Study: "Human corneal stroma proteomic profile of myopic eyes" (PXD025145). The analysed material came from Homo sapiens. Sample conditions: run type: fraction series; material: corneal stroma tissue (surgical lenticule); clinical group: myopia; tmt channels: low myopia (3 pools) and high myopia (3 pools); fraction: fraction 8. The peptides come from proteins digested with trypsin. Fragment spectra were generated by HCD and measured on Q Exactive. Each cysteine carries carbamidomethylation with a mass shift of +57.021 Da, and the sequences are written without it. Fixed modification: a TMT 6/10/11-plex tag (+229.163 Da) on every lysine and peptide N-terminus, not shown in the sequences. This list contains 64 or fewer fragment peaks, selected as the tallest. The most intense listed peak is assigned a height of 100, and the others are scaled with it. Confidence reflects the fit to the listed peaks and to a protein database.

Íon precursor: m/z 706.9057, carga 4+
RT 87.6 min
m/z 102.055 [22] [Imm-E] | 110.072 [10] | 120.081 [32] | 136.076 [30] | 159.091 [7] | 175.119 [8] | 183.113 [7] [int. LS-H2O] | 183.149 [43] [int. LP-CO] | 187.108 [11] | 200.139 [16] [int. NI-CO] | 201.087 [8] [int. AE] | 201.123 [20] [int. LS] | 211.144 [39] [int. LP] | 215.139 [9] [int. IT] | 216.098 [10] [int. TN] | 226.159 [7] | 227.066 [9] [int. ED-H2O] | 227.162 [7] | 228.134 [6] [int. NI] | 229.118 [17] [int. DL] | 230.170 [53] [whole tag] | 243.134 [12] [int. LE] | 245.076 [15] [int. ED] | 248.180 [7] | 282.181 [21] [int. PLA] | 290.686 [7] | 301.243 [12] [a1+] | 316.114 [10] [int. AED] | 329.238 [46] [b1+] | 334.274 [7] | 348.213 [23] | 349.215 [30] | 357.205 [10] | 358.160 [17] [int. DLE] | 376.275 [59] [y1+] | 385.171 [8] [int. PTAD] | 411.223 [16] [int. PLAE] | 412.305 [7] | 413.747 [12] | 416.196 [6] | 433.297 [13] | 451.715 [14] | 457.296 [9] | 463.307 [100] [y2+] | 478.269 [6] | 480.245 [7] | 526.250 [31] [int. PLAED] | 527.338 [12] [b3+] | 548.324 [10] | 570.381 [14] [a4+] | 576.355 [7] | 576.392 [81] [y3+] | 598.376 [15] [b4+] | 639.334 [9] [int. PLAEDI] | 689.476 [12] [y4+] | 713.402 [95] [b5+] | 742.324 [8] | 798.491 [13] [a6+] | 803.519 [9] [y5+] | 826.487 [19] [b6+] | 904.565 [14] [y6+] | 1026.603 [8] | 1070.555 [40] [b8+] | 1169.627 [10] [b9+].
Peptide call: VPTADLEDVLPLAEDITNILSK
Conf.: 99%
PTMs: only the fixed ones
Elemental formula: C121[13C]8H216N26[15N]2O41
Bond coverage: 13 of 21
Organism: Homo sapiens
Precursor neutral mass: 2823.594 Da
Order taken from the database: P2-T3, E7-D8, L10-I16